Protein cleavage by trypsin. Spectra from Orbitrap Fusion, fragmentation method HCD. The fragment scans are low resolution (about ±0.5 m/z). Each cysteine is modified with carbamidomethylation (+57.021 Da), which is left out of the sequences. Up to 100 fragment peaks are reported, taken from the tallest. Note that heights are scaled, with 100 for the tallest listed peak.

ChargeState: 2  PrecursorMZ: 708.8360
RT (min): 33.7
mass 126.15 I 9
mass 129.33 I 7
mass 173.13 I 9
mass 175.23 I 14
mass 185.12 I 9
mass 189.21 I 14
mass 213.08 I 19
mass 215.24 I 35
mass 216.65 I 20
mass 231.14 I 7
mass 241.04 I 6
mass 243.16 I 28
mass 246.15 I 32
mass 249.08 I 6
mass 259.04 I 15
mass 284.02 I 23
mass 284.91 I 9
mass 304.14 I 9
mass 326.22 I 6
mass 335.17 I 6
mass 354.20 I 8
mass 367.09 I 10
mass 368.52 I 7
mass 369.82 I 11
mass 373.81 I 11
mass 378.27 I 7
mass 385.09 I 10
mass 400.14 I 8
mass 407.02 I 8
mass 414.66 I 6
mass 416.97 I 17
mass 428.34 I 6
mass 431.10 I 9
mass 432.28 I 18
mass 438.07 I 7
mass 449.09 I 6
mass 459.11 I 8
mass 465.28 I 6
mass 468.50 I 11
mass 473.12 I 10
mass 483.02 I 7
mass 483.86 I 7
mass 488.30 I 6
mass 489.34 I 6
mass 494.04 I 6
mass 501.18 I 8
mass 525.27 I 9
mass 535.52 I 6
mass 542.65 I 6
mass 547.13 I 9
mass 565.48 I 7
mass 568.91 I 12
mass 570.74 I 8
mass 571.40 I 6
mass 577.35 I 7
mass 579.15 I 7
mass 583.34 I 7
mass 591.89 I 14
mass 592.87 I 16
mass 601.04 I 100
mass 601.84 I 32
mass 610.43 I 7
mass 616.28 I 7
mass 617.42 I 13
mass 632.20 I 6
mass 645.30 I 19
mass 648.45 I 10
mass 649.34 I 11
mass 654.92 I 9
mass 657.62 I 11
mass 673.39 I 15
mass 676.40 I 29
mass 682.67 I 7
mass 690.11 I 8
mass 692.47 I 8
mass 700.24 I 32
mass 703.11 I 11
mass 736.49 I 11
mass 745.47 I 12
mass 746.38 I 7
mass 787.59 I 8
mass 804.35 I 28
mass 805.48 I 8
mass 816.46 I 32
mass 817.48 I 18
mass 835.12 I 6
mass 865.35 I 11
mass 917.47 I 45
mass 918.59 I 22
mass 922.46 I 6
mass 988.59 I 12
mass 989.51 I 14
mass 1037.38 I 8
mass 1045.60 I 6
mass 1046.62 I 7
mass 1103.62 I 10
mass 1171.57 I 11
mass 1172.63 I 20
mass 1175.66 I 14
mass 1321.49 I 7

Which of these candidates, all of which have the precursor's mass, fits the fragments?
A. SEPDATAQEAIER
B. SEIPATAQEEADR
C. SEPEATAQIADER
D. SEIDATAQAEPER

Candidate A: SEPDATAQEAIER. Count the b and y ions that match: 13 for A, 4 for B, 5 for C and 6 for D.

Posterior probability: 99%
Peak labels: 175.23 [y1 +R], 304.14 [y2 +E], 416.97 [y3 +I], 488.30 [y4 +A], 617.42 [y5 +E], 745.47 [y6 +Q], 816.46 [y7 +A], 917.47 [y8 +T], 459.11 [y8^2], 988.59 [y9 +A], 1103.62 [y10 +D], 583.34 [b6-18], 601.04 [b6 or y11^2], 746.38 [y6 isotope], 817.48 [y7 isotope], 918.59 [y8 isotope]